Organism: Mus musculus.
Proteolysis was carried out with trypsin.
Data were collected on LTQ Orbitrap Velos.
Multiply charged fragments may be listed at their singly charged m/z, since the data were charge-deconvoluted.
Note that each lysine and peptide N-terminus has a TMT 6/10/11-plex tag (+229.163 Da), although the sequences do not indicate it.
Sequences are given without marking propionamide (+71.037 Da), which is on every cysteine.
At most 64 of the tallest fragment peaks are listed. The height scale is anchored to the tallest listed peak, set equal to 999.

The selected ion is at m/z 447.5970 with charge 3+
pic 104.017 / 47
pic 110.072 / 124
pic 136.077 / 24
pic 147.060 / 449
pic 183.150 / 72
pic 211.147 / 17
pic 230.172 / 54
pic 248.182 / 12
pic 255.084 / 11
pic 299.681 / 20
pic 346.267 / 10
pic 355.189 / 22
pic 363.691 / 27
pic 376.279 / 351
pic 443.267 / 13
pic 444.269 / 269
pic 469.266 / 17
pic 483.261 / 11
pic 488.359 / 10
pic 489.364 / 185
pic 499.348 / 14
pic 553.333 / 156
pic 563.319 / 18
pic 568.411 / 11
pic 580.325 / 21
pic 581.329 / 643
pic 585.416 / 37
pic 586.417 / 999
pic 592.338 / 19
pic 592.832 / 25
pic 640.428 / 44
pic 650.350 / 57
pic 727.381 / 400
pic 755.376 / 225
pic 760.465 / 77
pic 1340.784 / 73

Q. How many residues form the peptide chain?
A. It contains 7 residues.

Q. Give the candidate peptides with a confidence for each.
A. VDHCPIK - 99%

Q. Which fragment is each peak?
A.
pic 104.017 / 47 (?)
pic 110.072 / 124 (imm(H))
pic 136.077 / 24 (?)
pic 147.060 / 449 (?)
pic 183.150 / 72 (internal-PI-28)
pic 211.147 / 17 (internal-PI)
pic 230.172 / 54 (whole tag)
pic 248.182 / 12 (?)
pic 255.084 / 11 (?)
pic 299.681 / 20 (?)
pic 346.267 / 10 (?)
pic 355.189 / 22 (?)
pic 363.691 / 27 (?)
pic 376.279 / 351 (y(1))
pic 443.267 / 13 (?)
pic 444.269 / 269 (b(2))
pic 469.266 / 17 (?)
pic 483.261 / 11 (b(6)^2)
pic 488.359 / 10 (?)
pic 489.364 / 185 (y(2))
pic 499.348 / 14 (?)
pic 553.333 / 156 (a(3))
pic 563.319 / 18 (b(3)-18)
pic 568.411 / 11 (?)
pic 580.325 / 21 (?)
pic 581.329 / 643 (b(3))
pic 585.416 / 37 (?)
pic 586.417 / 999 (y(3))
pic 592.338 / 19 (?)
pic 592.832 / 25 (?)
pic 640.428 / 44 (?)
pic 650.350 / 57 (?)
pic 727.381 / 400 (a(4))
pic 755.376 / 225 (b(4))
pic 760.465 / 77 (y(4))
pic 1340.784 / 73 (precursor)

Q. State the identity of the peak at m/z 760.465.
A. What appears at m/z 760.465 is y(4), namely the last 4 residues (CPIK), charge 1+.

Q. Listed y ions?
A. y1, y2, y3 and y4.

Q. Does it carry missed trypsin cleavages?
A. No missed cleavages.